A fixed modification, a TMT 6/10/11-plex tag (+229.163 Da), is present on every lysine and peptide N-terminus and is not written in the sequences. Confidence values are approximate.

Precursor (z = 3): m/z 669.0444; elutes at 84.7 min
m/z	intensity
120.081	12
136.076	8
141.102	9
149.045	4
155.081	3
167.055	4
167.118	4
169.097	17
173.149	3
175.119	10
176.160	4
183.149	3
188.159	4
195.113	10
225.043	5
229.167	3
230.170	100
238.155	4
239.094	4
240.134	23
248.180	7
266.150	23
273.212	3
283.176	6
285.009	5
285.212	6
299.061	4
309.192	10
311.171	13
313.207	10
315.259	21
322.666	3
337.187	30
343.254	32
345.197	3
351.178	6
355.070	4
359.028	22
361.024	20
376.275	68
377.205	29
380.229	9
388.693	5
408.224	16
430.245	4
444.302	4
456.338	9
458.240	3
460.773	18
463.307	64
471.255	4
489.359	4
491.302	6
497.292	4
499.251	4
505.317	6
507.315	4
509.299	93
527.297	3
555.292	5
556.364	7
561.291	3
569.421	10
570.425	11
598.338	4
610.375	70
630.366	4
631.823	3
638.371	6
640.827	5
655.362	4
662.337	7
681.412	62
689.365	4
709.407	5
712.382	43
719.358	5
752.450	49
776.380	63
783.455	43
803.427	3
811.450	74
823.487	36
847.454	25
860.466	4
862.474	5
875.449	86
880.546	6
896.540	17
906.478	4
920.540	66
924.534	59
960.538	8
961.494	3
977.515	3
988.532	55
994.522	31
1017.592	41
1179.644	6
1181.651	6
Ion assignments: 376.275 = y1 | 463.307 = y2 | 610.375 = y3 | 681.412 = y4 | 752.450 = y5 | 823.487 = y6 | 920.540 = y7 | 460.773 = y7++ | 1017.592 = y8 | 509.299 = y8++ | 377.205 = b1 | 561.291 = b3 | 662.337 = b4 | 719.358 = b5 | 776.380 = b6 | 875.449 = b7 | 988.532 = b8 | 497.292 = b3-CH4SO | 598.338 = b4-CH4SO | 655.362 = b5-CH4SO | 712.382 = b6-CH4SO | 811.450 = b7-CH4SO | 924.534 = b8-CH4SO | 847.454 = a7 | 960.538 = a8 | 141.102 = internal PA-CO | 167.118 = internal PP-CO | 169.097 = internal PA | 195.113 = internal PP | 240.134 = internal PAA | 266.150 = internal PPA | 311.171 = internal PAAA | 337.187 = internal PPAA | 408.224 = internal PPAAA | 458.240 = internal PAAAF | 499.251 = internal PSTGGV | 555.292 = internal PPAAAF | 120.081 = Imm-F | 230.170 = whole tag
Leading candidate: M[Oxidation]PSTGGVLPPAAAFSK
Assignment confidence: confident, 99%
Monoisotopic mass: 2004.1120 Da

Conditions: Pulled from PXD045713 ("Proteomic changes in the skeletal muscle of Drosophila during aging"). Organism: Drosophila melanogaster. Conditions of this sample: run type: fraction series; strain: w1118; material: thorax (skeletal muscle), male; mixed conditions: age 1 week and 8 weeks; fraction: 9. The peptides result from digestion with trypsin. Acquisition: HCD on Orbitrap Fusion.